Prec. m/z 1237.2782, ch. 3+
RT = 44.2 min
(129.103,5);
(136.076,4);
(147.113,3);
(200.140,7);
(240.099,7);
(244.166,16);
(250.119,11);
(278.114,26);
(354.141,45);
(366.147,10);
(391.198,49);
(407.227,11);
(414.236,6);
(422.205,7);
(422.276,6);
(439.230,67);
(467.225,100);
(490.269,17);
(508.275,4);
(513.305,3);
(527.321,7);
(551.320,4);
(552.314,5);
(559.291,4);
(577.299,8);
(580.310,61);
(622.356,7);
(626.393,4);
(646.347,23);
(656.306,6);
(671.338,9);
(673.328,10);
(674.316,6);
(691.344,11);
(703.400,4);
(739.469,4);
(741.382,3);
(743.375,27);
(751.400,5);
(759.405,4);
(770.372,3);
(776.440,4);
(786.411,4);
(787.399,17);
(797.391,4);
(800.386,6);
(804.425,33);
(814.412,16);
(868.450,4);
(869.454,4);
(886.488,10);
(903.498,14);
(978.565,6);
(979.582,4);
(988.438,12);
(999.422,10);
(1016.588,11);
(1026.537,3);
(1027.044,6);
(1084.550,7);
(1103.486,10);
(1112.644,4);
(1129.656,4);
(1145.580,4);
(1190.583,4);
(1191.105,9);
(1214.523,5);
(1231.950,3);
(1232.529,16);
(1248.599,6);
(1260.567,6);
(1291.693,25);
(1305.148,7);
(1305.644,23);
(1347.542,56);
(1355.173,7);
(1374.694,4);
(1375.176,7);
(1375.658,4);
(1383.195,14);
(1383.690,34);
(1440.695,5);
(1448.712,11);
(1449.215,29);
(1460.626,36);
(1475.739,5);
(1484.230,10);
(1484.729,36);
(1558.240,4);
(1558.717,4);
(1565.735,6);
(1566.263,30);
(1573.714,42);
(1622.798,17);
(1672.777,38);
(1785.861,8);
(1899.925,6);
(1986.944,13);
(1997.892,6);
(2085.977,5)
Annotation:
m/z 467.225: b4
m/z 439.230: a4
m/z 580.310: b5
m/z 354.141: b3
m/z 1383.690: y25 2+ isotope
m/z 1449.215: y26 2+ isotope
m/z 743.375: b6
m/z 1291.693: y11
m/z 646.347: y11 2+
m/z 814.412: b7
m/z 1383.195: y25 2+
m/z 1448.712: y26 2+
m/z 366.147: internal-YAM
m/z 1484.230: y27 2+
m/z 1305.148: y23 2+
m/z 240.099: b2
m/z 622.356: y5
m/z 978.565: y8
m/z 1027.044: y18 2+ isotope
m/z 422.276: y3
m/z 552.314: a5
m/z 751.400: y6
m/z 129.103: y1-H2O
m/z 136.076: imm(Y)
m/z 797.391: b7-NH3
m/z 786.411: a7
m/z 551.320: y4
m/z 147.113: y1
m/z 1026.537: y18 2+
Top candidate: [Gln->pyro-Glu]-QQNILYAMGVNDNVDEGSINFIPTDKVEAEFKK (0.99)
Chemical formula: C164H253N41O55S
Calculated monoisotopic mass: 3708.7981 Da
Bond coverage: 16 of 32
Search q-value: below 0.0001
From protein: Na(+)-translocating NADH-quinone reductase subunit C (nqrC, F0RB63)
Taxon: Cellulophaga lytica
Neutral mass: 3708.813 Da
Stretches of unproven order: Q1-Q2, G9-V10, N11-D15, E16-I22, P23-D25, K26-V27, F31-K32

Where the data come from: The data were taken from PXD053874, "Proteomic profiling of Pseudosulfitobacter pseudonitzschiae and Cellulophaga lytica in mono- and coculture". The study covers Cellulophaga lytica and Pseudosulfitobacter pseudonitzschiae. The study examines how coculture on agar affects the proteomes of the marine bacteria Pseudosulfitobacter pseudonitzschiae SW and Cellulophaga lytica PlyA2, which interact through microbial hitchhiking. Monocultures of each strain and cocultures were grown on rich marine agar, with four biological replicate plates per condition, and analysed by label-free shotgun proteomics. Recorded for this sample: material: cells from agar colonies; medium: RMAR agar (1.2% agar). The sample was digested using trypsin. The fragmentation method was HCD, and the measurements were made on Orbitrap Exploris 480.